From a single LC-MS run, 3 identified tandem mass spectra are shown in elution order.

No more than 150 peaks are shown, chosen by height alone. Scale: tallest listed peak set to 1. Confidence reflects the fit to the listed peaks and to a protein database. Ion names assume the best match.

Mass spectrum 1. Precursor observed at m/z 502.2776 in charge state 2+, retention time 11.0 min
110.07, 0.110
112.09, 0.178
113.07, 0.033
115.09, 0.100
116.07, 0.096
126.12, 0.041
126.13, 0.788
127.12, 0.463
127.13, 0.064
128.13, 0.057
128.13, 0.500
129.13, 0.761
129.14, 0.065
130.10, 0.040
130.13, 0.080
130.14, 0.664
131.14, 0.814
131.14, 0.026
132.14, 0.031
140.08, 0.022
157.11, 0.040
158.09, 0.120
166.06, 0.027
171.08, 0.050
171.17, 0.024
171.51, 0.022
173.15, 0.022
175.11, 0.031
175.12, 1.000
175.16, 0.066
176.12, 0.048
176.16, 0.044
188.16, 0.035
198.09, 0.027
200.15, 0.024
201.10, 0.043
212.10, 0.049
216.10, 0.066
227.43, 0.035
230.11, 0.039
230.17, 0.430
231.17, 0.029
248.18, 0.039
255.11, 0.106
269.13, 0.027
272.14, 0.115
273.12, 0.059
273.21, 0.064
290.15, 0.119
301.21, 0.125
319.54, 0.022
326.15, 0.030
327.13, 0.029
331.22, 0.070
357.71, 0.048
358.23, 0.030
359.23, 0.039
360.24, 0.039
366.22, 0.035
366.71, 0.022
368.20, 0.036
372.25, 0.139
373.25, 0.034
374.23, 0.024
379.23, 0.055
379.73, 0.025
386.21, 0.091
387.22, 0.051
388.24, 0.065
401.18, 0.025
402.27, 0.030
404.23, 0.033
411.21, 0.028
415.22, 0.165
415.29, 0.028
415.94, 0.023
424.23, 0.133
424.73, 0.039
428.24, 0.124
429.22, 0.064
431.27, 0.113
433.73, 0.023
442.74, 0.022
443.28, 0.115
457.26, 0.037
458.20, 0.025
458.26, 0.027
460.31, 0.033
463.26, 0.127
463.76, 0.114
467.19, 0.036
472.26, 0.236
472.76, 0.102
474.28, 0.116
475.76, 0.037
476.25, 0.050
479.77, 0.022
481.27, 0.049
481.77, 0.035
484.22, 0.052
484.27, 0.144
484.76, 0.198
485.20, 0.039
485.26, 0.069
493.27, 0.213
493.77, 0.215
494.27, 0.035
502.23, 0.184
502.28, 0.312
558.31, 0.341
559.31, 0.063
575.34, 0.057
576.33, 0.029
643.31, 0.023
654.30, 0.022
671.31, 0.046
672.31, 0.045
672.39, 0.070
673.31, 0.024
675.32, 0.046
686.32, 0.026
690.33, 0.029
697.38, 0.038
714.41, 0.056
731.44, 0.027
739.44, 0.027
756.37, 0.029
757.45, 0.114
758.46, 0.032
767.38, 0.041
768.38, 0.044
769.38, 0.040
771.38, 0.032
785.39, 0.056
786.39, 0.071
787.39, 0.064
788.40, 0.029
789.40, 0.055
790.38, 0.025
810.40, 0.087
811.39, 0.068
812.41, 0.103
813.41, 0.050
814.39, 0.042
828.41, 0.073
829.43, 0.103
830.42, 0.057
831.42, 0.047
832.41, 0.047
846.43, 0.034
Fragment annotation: 112.09: imm. R-17, 126.12: tag reporter, 126.13: tag reporter, 127.12: tag reporter, 127.13: tag reporter, 128.13: tag reporter, 128.13: tag reporter, 129.13: tag reporter, 129.14: tag reporter, 130.13: tag reporter, 130.14: tag reporter, 131.14: tag reporter, 131.14: tag reporter, 132.14: tag reporter M+1, 157.11: y1-18, 158.09: y1-17, 175.12: y1, 176.12: y1 M+1, 230.17: whole tag, 231.17: whole tag M+1, 272.14: y2-18, 273.12: y2-17, 273.21: a1, 290.15: y2, 301.21: b1, 357.71: b5^2+, 372.25: b2, 373.25: b2 M+1, 415.22: b6^2+, 415.29: a3, 428.24: y3-18, 429.22: y3-17, 443.28: b3, 458.20: internal-ADRD, 493.27: p-18^2+, 493.77: p-17^2+, 494.27: p-17^2+ M+1, 502.28: p^2+, 558.31: b4, 559.31: b4 M+1, 686.32: y6-17, 697.38: b5-17, 714.41: b5, 812.41: b6-17, 813.41: b6-17 M+1
Proposed peptides:
1. [+229.1629]-AAADRDR 0.95

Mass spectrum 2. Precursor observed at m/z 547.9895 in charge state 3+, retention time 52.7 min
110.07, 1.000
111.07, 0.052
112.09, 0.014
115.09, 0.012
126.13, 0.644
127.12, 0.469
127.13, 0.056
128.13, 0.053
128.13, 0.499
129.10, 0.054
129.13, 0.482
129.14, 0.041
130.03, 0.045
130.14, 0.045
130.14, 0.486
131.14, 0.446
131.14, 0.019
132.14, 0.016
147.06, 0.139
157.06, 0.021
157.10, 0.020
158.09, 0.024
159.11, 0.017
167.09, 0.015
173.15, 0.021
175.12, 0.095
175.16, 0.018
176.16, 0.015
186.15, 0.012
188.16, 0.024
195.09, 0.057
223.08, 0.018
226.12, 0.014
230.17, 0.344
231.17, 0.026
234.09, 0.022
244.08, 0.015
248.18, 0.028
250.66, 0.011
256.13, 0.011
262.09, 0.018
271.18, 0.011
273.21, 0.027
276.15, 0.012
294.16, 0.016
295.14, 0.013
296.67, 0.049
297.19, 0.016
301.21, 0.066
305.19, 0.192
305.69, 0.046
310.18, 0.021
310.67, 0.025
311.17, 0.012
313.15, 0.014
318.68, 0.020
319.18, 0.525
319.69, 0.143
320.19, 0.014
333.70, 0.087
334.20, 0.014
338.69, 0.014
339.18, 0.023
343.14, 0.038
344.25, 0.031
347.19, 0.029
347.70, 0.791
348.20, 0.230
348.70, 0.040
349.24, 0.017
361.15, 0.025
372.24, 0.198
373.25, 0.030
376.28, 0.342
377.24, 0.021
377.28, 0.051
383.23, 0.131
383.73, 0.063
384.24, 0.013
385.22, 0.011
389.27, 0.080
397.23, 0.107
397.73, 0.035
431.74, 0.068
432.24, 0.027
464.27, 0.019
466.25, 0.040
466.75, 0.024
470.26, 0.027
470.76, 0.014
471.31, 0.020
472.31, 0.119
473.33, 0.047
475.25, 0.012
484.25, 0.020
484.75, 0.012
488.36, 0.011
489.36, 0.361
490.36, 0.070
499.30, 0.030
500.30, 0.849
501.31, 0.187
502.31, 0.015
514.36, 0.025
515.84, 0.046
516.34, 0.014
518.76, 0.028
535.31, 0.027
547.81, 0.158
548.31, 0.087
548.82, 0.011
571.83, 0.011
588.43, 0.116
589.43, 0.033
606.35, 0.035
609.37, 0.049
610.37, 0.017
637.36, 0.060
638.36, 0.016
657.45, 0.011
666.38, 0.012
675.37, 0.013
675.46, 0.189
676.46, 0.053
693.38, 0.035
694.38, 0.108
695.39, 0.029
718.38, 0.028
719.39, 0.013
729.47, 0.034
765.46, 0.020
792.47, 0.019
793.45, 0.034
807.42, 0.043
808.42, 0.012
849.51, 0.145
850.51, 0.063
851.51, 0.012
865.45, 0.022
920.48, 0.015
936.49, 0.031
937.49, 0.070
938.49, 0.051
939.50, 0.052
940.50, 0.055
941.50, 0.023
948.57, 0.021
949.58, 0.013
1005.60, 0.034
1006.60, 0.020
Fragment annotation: 110.07: imm. H, 111.07: imm. H M+1, 126.13: tag reporter, 127.12: tag reporter, 127.13: tag reporter, 128.13: tag reporter, 128.13: tag reporter, 129.10: internal-GV-28, 129.13: tag reporter, 129.14: tag reporter, 130.14: tag reporter, 130.14: tag reporter, 131.14: tag reporter, 131.14: tag reporter, 132.14: tag reporter M+1, 157.10: internal-GV, 167.09: internal-HG-28, 195.09: internal-HG, 230.17: whole tag, 231.17: whole tag M+1, 234.09: internal-C[+71.0371]S-28, 244.08: internal-C[+71.0371]S-18, 262.09: internal-C[+71.0371]S, 273.21: a1, 294.16: internal-HGV, 301.21: b1, 310.18: b4-18^2+, 310.67: b4-17^2+, 311.17: b4-17^2+ M+1, 319.18: b4^2+, 319.69: b4^2+ M+1, 320.19: b4^2+ M+2, 338.69: b5-18^2+, 339.18: b5-17^2+, 343.14: internal-VC[+71.0371]S-18, 344.25: a2, 347.70: b5^2+, 348.20: b5^2+ M+1, 348.70: b5^2+ M+2, 361.15: internal-VC[+71.0371]S, 372.24: b2, 373.25: b2 M+1, 376.28: y1, 377.28: y1 M+1, 397.23: b6^2+, 397.73: b6^2+ M+1, 472.31: a3, 484.25: b7^2+, 484.75: b7^2+ M+1, 489.36: y2, 490.36: y2 M+1, 500.30: b3, 501.31: b3 M+1, 502.31: b3 M+2, 518.76: b8-18^2+, 571.83: y8^2+, 588.43: y3, 589.43: y3 M+1, 609.37: a4, 610.37: a4 M+1, 637.36: b4, 638.36: b4 M+1, 657.45: y4-18, 666.38: a5, 675.46: y4, 676.46: y4 M+1, 694.38: b5, 695.39: b5 M+1, 765.46: a6, 793.45: b6, 849.51: y5, 850.51: y5 M+1, 851.51: y5 M+2, 948.57: y6, 949.58: y6 M+1, 1005.60: y7, 1006.60: y7 M+1
Proposed peptides:
1. [+229.1629]-AAQHGVC[+71.0371]SVLK[+229.1629] 0.90

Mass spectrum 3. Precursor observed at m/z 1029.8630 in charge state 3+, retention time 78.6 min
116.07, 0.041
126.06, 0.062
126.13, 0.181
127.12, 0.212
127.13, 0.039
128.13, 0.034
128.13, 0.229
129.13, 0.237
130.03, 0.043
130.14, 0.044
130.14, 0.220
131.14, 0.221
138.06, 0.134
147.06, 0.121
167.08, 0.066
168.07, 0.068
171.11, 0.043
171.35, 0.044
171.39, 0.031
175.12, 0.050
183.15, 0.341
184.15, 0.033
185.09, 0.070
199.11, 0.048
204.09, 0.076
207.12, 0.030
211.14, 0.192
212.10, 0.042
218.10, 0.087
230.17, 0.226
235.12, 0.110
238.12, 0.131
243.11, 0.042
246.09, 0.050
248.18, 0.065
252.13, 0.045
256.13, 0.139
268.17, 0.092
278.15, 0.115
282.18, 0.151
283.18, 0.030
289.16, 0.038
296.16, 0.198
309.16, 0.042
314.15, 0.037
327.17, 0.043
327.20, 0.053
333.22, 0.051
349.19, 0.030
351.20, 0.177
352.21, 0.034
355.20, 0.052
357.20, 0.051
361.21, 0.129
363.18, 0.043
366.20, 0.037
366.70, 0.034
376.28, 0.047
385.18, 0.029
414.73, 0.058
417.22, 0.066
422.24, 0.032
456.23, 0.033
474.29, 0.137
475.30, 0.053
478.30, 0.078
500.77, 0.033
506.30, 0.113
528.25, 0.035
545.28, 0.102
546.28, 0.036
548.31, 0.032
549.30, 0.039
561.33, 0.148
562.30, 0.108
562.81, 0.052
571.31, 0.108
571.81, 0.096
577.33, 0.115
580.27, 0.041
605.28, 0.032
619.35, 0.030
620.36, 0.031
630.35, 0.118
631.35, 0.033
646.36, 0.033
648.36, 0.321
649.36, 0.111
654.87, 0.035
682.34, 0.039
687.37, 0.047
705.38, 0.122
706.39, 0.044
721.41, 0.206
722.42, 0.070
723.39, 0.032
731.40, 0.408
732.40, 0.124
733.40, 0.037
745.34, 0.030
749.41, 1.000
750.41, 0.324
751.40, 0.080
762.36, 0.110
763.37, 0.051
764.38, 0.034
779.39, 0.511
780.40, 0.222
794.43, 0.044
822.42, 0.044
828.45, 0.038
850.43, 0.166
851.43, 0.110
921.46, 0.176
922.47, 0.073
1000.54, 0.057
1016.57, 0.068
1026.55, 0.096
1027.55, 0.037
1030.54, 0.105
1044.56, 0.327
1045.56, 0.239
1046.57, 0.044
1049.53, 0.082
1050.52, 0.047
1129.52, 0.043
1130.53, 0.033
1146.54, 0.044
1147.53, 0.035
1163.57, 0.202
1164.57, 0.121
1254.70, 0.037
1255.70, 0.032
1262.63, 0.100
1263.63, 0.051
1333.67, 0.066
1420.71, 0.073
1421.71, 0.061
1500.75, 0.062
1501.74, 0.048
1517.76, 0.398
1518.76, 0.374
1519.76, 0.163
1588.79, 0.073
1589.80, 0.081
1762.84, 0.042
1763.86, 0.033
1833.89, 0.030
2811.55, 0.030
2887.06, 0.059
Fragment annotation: 126.13: tag reporter, 127.12: tag reporter, 127.13: tag reporter, 128.13: tag reporter, 128.13: tag reporter, 129.13: tag reporter, 130.14: tag reporter, 130.14: tag reporter, 131.14: tag reporter, 167.08: internal-PS-18, 171.11: internal-AV, 175.12: y1, 183.15: internal-PI-28, 184.15: internal-PI-28 M+1, 185.09: internal-PS, 199.11: internal-TP, 207.12: internal-PH-28, 211.14: internal-PI, 218.10: internal-AC[+71.0371]-28, 230.17: whole tag, 235.12: internal-PH, 238.12: internal-APS-18, 243.11: internal-NQ, 246.09: internal-AC[+71.0371], 256.13: internal-APS, 278.15: internal-TPP-18, 282.18: internal-PIA, 283.18: internal-PIA M+1, 289.16: y2, 296.16: internal-TPP, 314.15: internal-NQA, 327.17: internal-APSA, 333.22: a1, 355.20: internal-PSAV, 361.21: b1, 363.18: internal-PHQ, 417.22: y3, 456.23: internal-PIAC[+71.0371], 474.29: b2, 475.30: b2 M+1, 506.30: internal-PPTPI, 528.25: y4-17, 545.28: y4, 546.28: y4 M+1, 561.33: b3, 577.33: internal-PPTPIA, 605.28: internal-PHQQN, 620.36: a4, 630.35: b4-18, 631.35: b4-18 M+1, 648.36: b4, 649.36: b4 M+1, 682.34: y5, 721.41: a5, 722.42: a5 M+1, 731.40: b5-18, 732.40: b5-18 M+1, 733.40: b5-18 M+2, 749.41: b5, 750.41: b5 M+1, 762.36: y6-17, 763.37: y6-17 M+1, 779.39: y6, 780.40: y6 M+1, 828.45: b6-18, 850.43: y7, 851.43: y7 M+1, 921.46: y8, 922.47: y8 M+1, 1016.57: a8, 1026.55: b8-18, 1027.55: b8-18 M+1, 1044.56: b8, 1045.56: b8 M+1, 1046.57: b8 M+2, 1049.53: y9, 1050.52: y9 M+1, 1146.54: y10-17, 1147.53: y10-17 M+1, 1163.57: y10, 1164.57: y10 M+1, 1254.70: b10, 1255.70: b10 M+1, 1262.63: y11, 1263.63: y11 M+1, 1333.67: y12, 1420.71: y13, 1421.71: y13 M+1, 1517.76: y14, 1518.76: y14 M+1, 1519.76: y14 M+2, 1588.79: y15, 1589.80: y15 M+1, 1762.84: y16, 1833.89: y17
Proposed peptides:
1. [+229.1629]-MLSSTPPTPIAC[+71.0371]APSAVNQAAPHQQNR 0.90

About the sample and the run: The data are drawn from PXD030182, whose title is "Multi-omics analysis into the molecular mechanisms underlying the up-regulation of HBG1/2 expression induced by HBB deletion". The sample was prepared from Homo sapiens. FASP trypsin digestion, 6-plex TMT labelling, HPLC peptide fractionation, TiO2 phosphopeptide enrichment; nano-LC (EASY-nLC 1000) C18 gradient with formic acid/acetonitrile, Orbitrap Exploris 480, DDA top-15 HCD. Sample conditions: strain: HUDEP2; material: cells; mixed conditions: wild type and HBB knockout. Digestion protease: trypsin. How were the ions fragmented? By HCD.